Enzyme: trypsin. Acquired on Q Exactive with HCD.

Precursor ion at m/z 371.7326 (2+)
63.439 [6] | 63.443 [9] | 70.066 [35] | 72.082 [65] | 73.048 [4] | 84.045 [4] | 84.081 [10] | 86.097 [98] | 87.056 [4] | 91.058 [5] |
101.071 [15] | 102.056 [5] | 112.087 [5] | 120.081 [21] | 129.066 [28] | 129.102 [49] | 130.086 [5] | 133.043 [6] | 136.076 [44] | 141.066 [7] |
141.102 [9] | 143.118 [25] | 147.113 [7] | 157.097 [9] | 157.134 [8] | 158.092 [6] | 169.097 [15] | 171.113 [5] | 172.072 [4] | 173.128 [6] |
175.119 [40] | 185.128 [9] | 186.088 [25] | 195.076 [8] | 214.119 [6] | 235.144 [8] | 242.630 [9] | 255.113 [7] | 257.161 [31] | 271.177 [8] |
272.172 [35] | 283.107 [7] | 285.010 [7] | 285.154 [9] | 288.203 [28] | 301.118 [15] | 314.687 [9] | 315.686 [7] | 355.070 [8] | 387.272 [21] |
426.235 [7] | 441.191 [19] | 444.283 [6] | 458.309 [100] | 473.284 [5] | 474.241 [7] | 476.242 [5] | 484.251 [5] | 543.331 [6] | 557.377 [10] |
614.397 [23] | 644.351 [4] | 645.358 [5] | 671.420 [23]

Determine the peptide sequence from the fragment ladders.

Precursor: m/z 371.7326; charge: 2+; neutral mass: 741.451 Da.

y series, C-terminal residue first, counted from water plus a proton (19.018):
y1 175.119: +156.101 = R
y2 288.203: +113.084 = L/I
y3 387.272: +99.069 = V
y5 557.377: +170.105 = a mass that would fit A + V, or G + L/I
y6 614.397: +57.020 = G
MH+ exceeds the last y ion by 128.06, corresponding to A with the terminal +57.02

b ladder from the N-terminus, baseline proton = 1.007:
b1 129.066: +128.059 = A with the terminal +57.02
b2 186.088: +57.022 = G

That gives (cam)-AG{170.105}VLR; these steps do not settle the rest. Mass does not tell L from I, so L stands for either.

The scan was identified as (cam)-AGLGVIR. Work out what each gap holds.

- LG: calculated 170.106, observed 170.105
Its calculated mass is 741.450 Da, and the precursor gives 741.451.

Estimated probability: 0.85
Matched peaks: 175.119 = y1 +R; 288.203 = y2 +I; 387.272 = y3 +V; 557.377 = y5 +LG; 614.397 = y6 +G; 129.066 = b1 +(cam)-A; 186.088 = b2 +G; 101.071 = a1; 158.092 = a2; 271.177 = a3; 72.082 = imm. V; 86.097 = imm. L/I; 112.087 = imm. R-NH3